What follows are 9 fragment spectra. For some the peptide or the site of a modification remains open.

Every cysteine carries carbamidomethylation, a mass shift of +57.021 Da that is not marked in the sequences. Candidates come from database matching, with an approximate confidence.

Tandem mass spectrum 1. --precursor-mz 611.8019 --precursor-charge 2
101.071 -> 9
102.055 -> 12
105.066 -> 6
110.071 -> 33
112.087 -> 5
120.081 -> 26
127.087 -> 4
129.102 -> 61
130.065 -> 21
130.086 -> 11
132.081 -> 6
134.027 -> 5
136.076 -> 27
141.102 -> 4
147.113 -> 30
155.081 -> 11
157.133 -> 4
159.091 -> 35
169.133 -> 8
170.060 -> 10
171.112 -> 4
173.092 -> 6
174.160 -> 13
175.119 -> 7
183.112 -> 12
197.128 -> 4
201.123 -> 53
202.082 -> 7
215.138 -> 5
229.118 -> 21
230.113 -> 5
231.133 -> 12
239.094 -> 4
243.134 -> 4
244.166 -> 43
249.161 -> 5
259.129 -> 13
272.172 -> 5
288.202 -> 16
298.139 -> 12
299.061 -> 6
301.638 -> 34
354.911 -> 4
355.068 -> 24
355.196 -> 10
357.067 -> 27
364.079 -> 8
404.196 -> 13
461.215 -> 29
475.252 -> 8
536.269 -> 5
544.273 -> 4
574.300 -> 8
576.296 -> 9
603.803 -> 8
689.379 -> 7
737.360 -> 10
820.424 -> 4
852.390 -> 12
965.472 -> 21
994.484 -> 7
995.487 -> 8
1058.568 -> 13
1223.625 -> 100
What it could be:
- DLSSMLTAQEK (95%)
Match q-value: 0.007
Neutral mass: 1221.589 Da
Identified fragments: 129.102 [y1-H2O+], 201.123 [a2+], 147.113 [y1+], 229.118 [b2+], 259.129 [y2-NH3+], 298.139 [b3-H2O+], 102.055 [imm(E)], 130.086 [y1-NH3+], 101.071 [imm(Q)], 576.296 [y5+], 475.252 [y4+], 995.487 [y9+ iso1], 994.484 [y9+], 689.379 [y6+], 820.424 [y7+]

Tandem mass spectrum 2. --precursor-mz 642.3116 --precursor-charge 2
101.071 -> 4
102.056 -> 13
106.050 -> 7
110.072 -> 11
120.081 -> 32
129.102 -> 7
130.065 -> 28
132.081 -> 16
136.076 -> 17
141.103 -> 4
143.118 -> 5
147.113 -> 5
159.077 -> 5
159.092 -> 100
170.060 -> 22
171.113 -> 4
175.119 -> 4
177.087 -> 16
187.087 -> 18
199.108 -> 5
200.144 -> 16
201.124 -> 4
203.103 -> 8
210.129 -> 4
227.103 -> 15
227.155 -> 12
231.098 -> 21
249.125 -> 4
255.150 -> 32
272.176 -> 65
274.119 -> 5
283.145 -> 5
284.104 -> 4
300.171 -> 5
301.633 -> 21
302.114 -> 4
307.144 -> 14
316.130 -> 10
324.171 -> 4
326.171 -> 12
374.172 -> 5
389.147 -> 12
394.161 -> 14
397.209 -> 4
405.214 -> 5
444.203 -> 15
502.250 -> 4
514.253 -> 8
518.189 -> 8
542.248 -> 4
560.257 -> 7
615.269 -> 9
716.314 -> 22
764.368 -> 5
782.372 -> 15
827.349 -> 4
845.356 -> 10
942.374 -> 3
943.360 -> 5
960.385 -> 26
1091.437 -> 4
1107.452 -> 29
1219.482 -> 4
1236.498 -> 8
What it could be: not identified
Neutral mass: 1282.609 Da

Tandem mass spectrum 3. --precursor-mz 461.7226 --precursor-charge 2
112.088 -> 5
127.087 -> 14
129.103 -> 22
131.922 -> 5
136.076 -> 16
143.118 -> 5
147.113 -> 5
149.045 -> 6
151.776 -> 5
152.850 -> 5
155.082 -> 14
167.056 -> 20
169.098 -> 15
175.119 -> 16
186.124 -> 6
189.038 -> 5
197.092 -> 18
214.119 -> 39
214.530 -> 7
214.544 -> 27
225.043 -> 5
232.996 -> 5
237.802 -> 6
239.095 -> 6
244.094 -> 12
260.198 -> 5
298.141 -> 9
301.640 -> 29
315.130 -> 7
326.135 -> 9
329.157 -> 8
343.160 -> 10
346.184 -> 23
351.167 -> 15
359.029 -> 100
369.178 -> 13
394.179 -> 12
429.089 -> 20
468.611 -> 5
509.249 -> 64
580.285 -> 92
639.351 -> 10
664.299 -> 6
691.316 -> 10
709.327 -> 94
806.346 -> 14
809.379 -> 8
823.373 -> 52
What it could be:
- VNEAYNGR (98%)
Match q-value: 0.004
Neutral mass: 921.431 Da
Identified fragments: 709.327 [y6+], 580.285 [y5+], 509.249 [y4+], 823.373 [y7+], 214.119 [b2+], 346.184 [y3+], 197.092 [b2-NH3+], 136.076 [imm(Y)], 175.119 [y1+], 806.346 [y7-NH3+], 244.094 [internal NE], 343.160 [b3+], 326.135 [b3-NH3+], 329.157 [y3-NH3+], 315.130 [internal NEA], 186.124 [a2+], 112.088 [imm(R-NH3)]

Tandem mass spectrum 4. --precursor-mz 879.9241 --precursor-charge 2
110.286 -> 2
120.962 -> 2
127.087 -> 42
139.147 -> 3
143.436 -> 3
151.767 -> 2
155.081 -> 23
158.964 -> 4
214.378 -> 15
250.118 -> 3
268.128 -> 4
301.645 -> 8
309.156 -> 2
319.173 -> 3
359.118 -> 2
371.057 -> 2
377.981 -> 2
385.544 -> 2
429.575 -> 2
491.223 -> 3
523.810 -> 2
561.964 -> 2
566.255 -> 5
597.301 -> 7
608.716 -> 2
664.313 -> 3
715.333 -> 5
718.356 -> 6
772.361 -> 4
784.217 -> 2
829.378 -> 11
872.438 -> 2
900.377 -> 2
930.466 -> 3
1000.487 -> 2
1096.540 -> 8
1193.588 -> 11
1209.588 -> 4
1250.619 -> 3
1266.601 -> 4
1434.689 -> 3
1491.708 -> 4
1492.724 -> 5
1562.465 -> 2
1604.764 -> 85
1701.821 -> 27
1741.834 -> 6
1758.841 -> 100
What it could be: no reliable match
Neutral mass: 1757.834 Da

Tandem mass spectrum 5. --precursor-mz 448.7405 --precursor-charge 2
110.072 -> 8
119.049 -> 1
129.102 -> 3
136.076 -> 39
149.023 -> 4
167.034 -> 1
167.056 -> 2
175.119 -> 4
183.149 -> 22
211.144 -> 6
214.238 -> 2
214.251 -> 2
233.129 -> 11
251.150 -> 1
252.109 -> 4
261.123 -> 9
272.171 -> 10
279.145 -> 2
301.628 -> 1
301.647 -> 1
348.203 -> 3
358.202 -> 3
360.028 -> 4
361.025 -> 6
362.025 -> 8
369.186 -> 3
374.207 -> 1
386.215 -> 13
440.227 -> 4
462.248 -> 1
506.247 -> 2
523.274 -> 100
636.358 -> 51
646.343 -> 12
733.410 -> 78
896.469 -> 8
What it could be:
- YPIHNPR (95%)
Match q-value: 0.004
Neutral mass: 895.466 Da
Identified fragments: 523.274 [y4+], 733.410 [y6+], 636.358 [y5+], 136.076 [imm(Y)], 183.149 [internal PI-CO], 386.215 [y3+], 233.129 [a2+], 272.171 [y2+], 261.123 [b2+], 110.072 [imm(H)], 896.469 [precursor+], 211.144 [internal PI], 175.119 [y1+], 440.227 [precursor-NH3++], 252.109 [internal HN], 348.203 [internal PIH], 369.186 [y3-NH3+], 506.247 [y4-NH3+], 462.248 [internal PIHN], 251.150 [internal IH], 374.207 [b3+]

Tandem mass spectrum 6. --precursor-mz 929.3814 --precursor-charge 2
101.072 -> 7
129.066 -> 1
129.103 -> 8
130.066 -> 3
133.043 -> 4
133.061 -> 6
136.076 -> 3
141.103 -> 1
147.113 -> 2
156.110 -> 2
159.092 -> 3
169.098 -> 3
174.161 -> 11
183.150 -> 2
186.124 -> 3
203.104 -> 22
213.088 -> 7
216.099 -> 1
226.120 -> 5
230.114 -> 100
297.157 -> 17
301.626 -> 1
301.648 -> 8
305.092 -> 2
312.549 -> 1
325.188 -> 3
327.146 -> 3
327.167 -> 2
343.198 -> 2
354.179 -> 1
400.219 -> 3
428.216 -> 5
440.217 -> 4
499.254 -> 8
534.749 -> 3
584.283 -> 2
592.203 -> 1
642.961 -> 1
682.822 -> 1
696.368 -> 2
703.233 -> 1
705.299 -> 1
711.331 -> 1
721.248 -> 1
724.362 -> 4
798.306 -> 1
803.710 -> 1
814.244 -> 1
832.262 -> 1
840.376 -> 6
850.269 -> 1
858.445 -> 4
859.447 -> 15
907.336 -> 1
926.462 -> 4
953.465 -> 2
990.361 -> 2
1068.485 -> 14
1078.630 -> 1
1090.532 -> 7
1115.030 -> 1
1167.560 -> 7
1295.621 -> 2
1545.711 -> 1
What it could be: unassigned
Neutral mass: 1856.748 Da

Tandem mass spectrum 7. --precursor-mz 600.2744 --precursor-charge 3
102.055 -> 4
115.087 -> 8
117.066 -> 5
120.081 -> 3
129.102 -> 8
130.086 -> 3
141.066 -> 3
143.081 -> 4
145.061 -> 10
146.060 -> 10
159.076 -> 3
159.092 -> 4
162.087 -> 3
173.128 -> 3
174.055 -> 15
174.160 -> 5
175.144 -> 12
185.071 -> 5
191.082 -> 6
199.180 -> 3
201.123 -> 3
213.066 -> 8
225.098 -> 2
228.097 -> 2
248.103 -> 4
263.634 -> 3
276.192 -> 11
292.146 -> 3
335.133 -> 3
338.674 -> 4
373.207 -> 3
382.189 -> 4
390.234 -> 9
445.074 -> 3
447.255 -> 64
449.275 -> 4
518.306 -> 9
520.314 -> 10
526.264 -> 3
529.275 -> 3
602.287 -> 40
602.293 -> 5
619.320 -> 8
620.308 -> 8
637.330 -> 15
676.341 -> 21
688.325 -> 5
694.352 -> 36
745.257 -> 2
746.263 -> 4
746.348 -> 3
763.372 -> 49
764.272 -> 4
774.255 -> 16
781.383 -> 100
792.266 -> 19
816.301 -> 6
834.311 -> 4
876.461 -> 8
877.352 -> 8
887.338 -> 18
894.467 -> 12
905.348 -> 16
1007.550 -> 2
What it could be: no confident match
Neutral mass: 1797.801 Da

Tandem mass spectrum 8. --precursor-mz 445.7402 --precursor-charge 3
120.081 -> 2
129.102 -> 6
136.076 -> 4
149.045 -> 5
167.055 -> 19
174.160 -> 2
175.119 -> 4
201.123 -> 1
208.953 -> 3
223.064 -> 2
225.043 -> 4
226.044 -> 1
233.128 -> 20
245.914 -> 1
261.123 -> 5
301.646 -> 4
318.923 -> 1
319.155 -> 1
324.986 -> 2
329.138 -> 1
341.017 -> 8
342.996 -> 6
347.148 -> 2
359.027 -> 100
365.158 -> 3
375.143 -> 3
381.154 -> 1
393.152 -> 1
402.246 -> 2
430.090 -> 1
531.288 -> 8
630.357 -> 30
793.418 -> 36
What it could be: no confident match
Neutral mass: 1334.199 Da

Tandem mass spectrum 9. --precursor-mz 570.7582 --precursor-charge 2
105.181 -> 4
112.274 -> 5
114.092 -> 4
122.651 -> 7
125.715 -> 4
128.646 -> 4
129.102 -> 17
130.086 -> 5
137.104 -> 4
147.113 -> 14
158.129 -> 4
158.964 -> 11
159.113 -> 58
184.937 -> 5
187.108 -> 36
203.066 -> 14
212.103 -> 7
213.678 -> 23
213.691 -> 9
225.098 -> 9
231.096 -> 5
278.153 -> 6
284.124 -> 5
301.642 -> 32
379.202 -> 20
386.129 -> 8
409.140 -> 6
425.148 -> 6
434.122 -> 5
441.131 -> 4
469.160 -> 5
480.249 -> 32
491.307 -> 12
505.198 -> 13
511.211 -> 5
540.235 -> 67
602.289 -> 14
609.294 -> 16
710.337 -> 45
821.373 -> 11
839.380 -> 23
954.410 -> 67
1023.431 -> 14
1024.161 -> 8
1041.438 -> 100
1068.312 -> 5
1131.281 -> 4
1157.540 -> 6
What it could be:
- VSDETETTMK (99%)
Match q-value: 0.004
Neutral mass: 1139.502 Da
Identified fragments: 1041.438 [y9+], 954.410 [y8+], 159.113 [a2+], 710.337 [y6+], 187.108 [b2+], 480.249 [y4+], 839.380 [y7+], 379.202 [y3+], 129.102 [y1-H2O+], 609.294 [y5+], 1023.431 [y9-H2O+], 203.066 [internal SD], 147.113 [y1+], 821.373 [y7-H2O+], 278.153 [y2+], 231.096 [internal ET], 284.124 [b3-H2O+], 130.086 [y1-NH3+]

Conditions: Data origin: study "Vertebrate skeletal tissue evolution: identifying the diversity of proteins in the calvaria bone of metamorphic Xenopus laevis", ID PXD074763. Sample species: Xenopus laevis. The sample was digested using trypsin. Tandem mass spectra were obtained on Q Exactive HF-X. Fragments with a clear isotope pattern were recalculated as singly charged ions.